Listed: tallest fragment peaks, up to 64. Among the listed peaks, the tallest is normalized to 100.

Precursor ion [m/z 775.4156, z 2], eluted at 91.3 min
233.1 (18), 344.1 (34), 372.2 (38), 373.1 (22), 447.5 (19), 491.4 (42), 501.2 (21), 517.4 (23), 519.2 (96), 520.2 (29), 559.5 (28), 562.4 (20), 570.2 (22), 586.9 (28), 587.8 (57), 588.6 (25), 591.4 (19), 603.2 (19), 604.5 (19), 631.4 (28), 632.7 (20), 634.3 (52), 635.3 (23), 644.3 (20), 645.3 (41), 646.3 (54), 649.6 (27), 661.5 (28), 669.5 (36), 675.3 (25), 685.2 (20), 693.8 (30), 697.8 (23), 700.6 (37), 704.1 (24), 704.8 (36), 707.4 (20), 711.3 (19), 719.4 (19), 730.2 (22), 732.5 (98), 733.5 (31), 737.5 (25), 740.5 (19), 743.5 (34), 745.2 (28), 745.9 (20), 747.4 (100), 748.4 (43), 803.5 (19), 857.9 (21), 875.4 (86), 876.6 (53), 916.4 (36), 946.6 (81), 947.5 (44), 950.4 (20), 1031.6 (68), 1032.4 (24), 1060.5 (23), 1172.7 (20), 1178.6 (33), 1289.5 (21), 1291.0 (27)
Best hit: FLDDLAKIDFPGAK 99%
Modified residues: none
Chemical formula: C73H112N16O21
Precursor error: -1.4 ppm
Ion assignments: 233.1 = a2, 372.2 = y4, 491.4 = b4, 501.2 = y5-H2O, 519.2 = y5, 520.2 = y5 13C, 587.8 = y11^2, 634.3 = y6, 635.3 = y6 13C, 645.3 = y12^2, 675.3 = b6, 747.4 = y7, 748.4 = y7 13C, 803.5 = b7, 875.4 = y8, 876.6 = y8 13C, 916.4 = b8, 946.6 = y9, 947.5 = y9 13C, 1031.6 = b9, 1032.4 = b9 13C, 1178.6 = b10

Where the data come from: The study covers Triticum aestivum and [Pennisetum] glaucum subsp. monodii. SDS/phenol protein extraction, SDS-PAGE pre-fractionation, in-gel trypsin digestion; 1 µg peptides on EASY-Spray C18 50 cm column, 90 min gradient, nESI-MS/MS on LTQ Orbitrap Elite, top-20 CID data-dependent acquisition; NSAF label-free quantification. Conditions of this sample: extract: total protein, SDS-PAGE pre-fractionated, in-gel tryptic digest. Peptides were produced with trypsin as the protease. MS instrument: LTQ Orbitrap Elite | fragmentation: CID. The fragment scans are low resolution (about ±0.5 m/z).